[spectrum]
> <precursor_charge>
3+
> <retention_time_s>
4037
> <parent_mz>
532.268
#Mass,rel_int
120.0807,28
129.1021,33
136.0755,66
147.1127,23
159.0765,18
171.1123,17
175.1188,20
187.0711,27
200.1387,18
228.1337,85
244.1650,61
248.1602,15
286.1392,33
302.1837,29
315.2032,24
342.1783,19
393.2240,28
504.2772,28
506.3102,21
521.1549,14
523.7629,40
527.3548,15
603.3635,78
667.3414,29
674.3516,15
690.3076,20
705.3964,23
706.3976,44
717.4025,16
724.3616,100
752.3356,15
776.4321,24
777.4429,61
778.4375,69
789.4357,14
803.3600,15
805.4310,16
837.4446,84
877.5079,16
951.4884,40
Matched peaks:
175.1188 → y1 +R
393.2240 → y3 +AF
506.3102 → y4 +L
603.3635 → y5 +P
302.1837 → y5^2+
717.4025 → y6 +N
690.3076 → b6
120.0807 → imm F
136.0755 → imm Y
Proposed sequence: KYEGPDSTNPLAFR
ID confidence: 0.90
Next best: none in contention
Mods: none | Formula: C71H107N19O23 | Measured neutral mass: 1593.782 Da | Specificity: one end was not made by the enzyme

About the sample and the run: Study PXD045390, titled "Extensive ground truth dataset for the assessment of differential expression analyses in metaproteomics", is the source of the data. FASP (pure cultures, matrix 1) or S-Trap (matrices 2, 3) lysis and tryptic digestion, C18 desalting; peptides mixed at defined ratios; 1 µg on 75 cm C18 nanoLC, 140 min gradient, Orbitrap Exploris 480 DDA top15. Protein cleavage by trypsin. For these measurements the instrument was Orbitrap Exploris 480 and fragmentation was done by HCD.